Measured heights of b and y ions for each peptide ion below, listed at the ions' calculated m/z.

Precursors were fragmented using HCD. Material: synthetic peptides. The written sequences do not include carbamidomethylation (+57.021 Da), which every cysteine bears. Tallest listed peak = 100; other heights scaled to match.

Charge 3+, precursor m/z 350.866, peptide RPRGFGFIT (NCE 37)
MZ=120.07|INT=100 y1, MZ=336.19|INT=76 b6²⁺, MZ=671.37|INT=30 b6
MZ=409.72|INT=16 b7²⁺, MZ=307.68|INT=9 b5²⁺, MZ=254.16|INT=9 b2
MZ=234.15|INT=7 b4²⁺, MZ=818.44|INT=7 b7, MZ=205.63|INT=6 b3²⁺
MZ=614.35|INT=3 b5

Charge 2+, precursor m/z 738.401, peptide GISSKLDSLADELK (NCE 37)
MZ=1003.53|INT=100 y9, MZ=890.45|INT=80 y8, MZ=260.20|INT=65 y2
MZ=147.11|INT=65 y1, MZ=171.11|INT=56 b2, MZ=775.42|INT=51 y7
MZ=575.30|INT=41 y5, MZ=504.27|INT=32 y4, MZ=389.24|INT=27 y3
MZ=586.36|INT=24 b6, MZ=258.14|INT=22 b3, MZ=1305.69|INT=21 y12
MZ=1131.63|INT=21 y10, MZ=566.32|INT=19 y10²⁺, MZ=1087.56|INT=17 b11
MZ=688.39|INT=17 y6, MZ=653.35|INT=17 y12²⁺, MZ=701.38|INT=16 b7
MZ=1218.66|INT=14 y11, MZ=901.50|INT=13 b9, MZ=788.41|INT=12 b8
MZ=473.27|INT=10 b5, MZ=609.83|INT=9 y11²⁺, MZ=1216.61|INT=9 b12
MZ=972.54|INT=6 b10, MZ=345.18|INT=6 b4, MZ=709.89|INT=2 y13²⁺

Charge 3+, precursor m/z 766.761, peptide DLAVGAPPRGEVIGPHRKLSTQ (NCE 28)
MZ=950.53|INT=100 y18²⁺, MZ=300.16|INT=53 b3, MZ=147.08|INT=48 y1
MZ=1000.06|INT=42 y19²⁺, MZ=229.12|INT=39 b2, MZ=886.50|INT=35 y16²⁺
MZ=1035.58|INT=28 y20²⁺, MZ=922.02|INT=11 y17²⁺, MZ=512.29|INT=8 y9²⁺
MZ=399.22|INT=7 b4, MZ=483.78|INT=5 y8²⁺, MZ=248.12|INT=4 y2
MZ=456.25|INT=4 b5, MZ=527.28|INT=4 b6, MZ=1023.57|INT=3 y9
MZ=618.36|INT=3 y11²⁺, MZ=568.83|INT=3 y10²⁺, MZ=934.51|INT=3 b10
MZ=966.55|INT=2 y8, MZ=732.44|INT=2 y6

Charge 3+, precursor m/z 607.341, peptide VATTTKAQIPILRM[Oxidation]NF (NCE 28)
MZ=453.75|INT=100 y7²⁺, MZ=906.49|INT=82 y7, MZ=825.46|INT=43 y14²⁺
MZ=171.11|INT=38 b2, MZ=801.45|INT=34 b8, MZ=696.35|INT=23 y5
MZ=914.53|INT=18 b9, MZ=860.97|INT=16 y15²⁺, MZ=809.43|INT=11 y6
MZ=774.93|INT=10 y13²⁺, MZ=401.23|INT=8 b8²⁺, MZ=166.09|INT=8 y1
MZ=583.27|INT=8 y4, MZ=724.41|INT=6 y12²⁺, MZ=272.16|INT=6 b3
MZ=827.97|INT=3 b15²⁺, MZ=1218.67|INT=3 y10, MZ=673.39|INT=3 b7
MZ=1019.57|INT=3 y8, MZ=673.88|INT=3 y11²⁺, MZ=510.29|INT=3 y8²⁺
MZ=506.30|INT=3 b10²⁺, MZ=457.77|INT=2 b9²⁺, MZ=1147.63|INT=2 y9
MZ=602.35|INT=2 b6, MZ=474.26|INT=1 b5, MZ=280.13|INT=1 y2
MZ=574.32|INT=1 y9²⁺, MZ=619.38|INT=1 b12²⁺, MZ=427.16|INT=1 y3
MZ=373.21|INT=1 b4, MZ=770.95|INT=1 b14²⁺, MZ=562.84|INT=1 b11²⁺
MZ=405.22|INT=1 y6²⁺, MZ=1346.76|INT=1 y11

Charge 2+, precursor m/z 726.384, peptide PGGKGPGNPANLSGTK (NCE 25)
MZ=340.20|INT=100 b4, MZ=1112.57|INT=95 y12, MZ=787.43|INT=88 y8
MZ=665.34|INT=77 b8, MZ=147.11|INT=62 y1, MZ=1055.55|INT=62 y11
MZ=649.35|INT=60 y14²⁺, MZ=677.86|INT=51 y15²⁺, MZ=397.22|INT=44 b5
MZ=392.21|INT=36 y4, MZ=551.29|INT=34 b7, MZ=653.33|INT=33 b15²⁺
MZ=620.84|INT=28 y13²⁺, MZ=305.18|INT=24 y3, MZ=833.43|INT=21 b10
MZ=619.34|INT=19 y6, MZ=212.10|INT=18 b3, MZ=155.08|INT=14 b2

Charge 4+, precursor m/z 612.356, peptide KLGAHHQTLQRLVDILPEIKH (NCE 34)
MZ=156.08|INT=100 y1, MZ=799.45|INT=38 b14²⁺, MZ=855.99|INT=23 b15²⁺
MZ=623.35|INT=19 y5, MZ=912.53|INT=11 b16²⁺, MZ=533.30|INT=10 b14³⁺
MZ=312.18|INT=10 y5²⁺, MZ=242.19|INT=8 b2, MZ=284.17|INT=7 y2
MZ=773.44|INT=5 y20³⁺, MZ=1025.58|INT=5 b18²⁺, MZ=736.44|INT=5 y6
MZ=735.75|INT=5 y19³⁺, MZ=397.26|INT=5 y3, MZ=772.42|INT=4 b7
MZ=644.36|INT=4 b6, MZ=386.71|INT=4 b7²⁺, MZ=764.45|INT=4 b20³⁺
MZ=902.03|INT=3 y15²⁺, MZ=647.37|INT=3 y16³⁺, MZ=1082.12|INT=3 b19²⁺
MZ=258.15|INT=3 b7³⁺, MZ=526.30|INT=3 y4, MZ=970.56|INT=3 y16²⁺
MZ=838.00|INT=2 y14²⁺, MZ=571.00|INT=2 b15³⁺, MZ=299.21|INT=2 b3
MZ=693.06|INT=2 y17³⁺, MZ=849.52|INT=2 y7